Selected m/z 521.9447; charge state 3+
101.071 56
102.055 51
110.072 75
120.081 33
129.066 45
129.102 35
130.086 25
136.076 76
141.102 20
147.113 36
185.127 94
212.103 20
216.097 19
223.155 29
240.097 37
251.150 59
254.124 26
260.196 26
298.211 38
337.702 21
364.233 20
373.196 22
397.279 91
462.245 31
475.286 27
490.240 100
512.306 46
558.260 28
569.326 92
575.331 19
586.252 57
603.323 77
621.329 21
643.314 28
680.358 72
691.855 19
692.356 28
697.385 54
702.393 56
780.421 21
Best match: EQLHLVM[Oxidation]QGDVIR[Label:13C(6)15N(4)]
Est. probability: 0.99
Elemental formula: C60[13C]6H112N16[15N]4O21S
Error: +0.5 ppm
Matched intensity: 63%
Bonds covered: 7 of 12
Protein match: Myb-binding protein 1A (MYBBP1A, Q9BQG0)
Position in protein: 319-331
Observed mass: 1562.812 Da
Residues the ladder does not order: E1-L5, V6-M7
Interpreted peaks: {"Q immonium": 101.071, "a1": 102.055, "H immonium": 110.072, "y1": 185.127, "LH-CO internal": 223.155, "b2-H2O": 240.097, "LH internal": 251.150, "y2": 298.211, "LHL internal": 364.233, "y3": 397.279, "b4-H2O": 490.240, "y4": 512.306, "y5": 569.326, "b5-H2O": 603.323, "b5": 621.329, "y6-NH3": 680.358, "y6": 697.385, "b6-H2O": 702.393, "y7-CH4SO": 780.421}

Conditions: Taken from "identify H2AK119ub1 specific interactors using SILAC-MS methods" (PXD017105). The sample under study is from Homo sapiens. Sample conditions: strain: HEK293T; material: nuclear extract pull-down; extract: mononucleosome pull-down, in-gel digest; bait: H2AK119ub1 mononucleosome and unmodified H2A mononucleosome mixed. Digestion: trypsin. Mass spectrometer: Q Exactive. Fragmentation method: HCD.